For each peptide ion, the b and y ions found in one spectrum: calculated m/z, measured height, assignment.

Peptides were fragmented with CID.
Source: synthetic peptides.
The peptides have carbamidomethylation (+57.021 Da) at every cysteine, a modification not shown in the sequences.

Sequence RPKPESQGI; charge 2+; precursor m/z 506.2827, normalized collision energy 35
254.161 ... 999 b2
758.404 ... 571 y7
412.225 ... 464 b7(2+)
382.256 ... 404 b3
630.309 ... 392 y6
608.352 ... 309 b5
440.735 ... 214 b8(2+)
404.214 ... 131 y4
479.309 ... 131 b4
695.383 ... 131 b6
823.442 ... 107 b7
855.457 ... 107 y8
189.123 ... 48 y2
317.182 ... 48 y3
428.232 ... 48 y8(2+)
348.195 ... 36 b6(2+)
379.706 ... 24 y7(2+)
880.464 ... 24 b8

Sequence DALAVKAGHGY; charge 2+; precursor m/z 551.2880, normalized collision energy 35
731.383 ... 999 y7
802.421 ... 999 y8
632.315 ... 869 y6
458.256 ... 769 y9(2+)
300.155 ... 490 b3
371.193 ... 490 b4
470.261 ... 430 b5
432.240 ... 320 b9(2+)
504.220 ... 260 y5
460.751 ... 220 b10(2+)
493.775 ... 210 y10(2+)
187.071 ... 170 b2
401.714 ... 170 y8(2+)
863.473 ... 140 b9
915.505 ... 100 y9
726.414 ... 90 b8
376.162 ... 80 y3
669.393 ... 80 b7
239.103 ... 70 y2
433.183 ... 70 y4
366.195 ... 50 y7(2+)
182.081 ... 40 y1
316.661 ... 20 y6(2+)
598.356 ... 20 b6
299.682 ... 10 b6(2+)
920.495 ... 10 b10

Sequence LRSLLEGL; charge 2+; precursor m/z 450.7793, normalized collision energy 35
712.435 ... 999 b6
583.393 ... 918 b5
189.123 ... 432 y2
769.457 ... 378 b7
318.166 ... 270 y3
385.232 ... 189 b7(2+)
470.309 ... 162 b4
132.102 ... 81 y1
270.192 ... 81 b2
631.366 ... 81 y6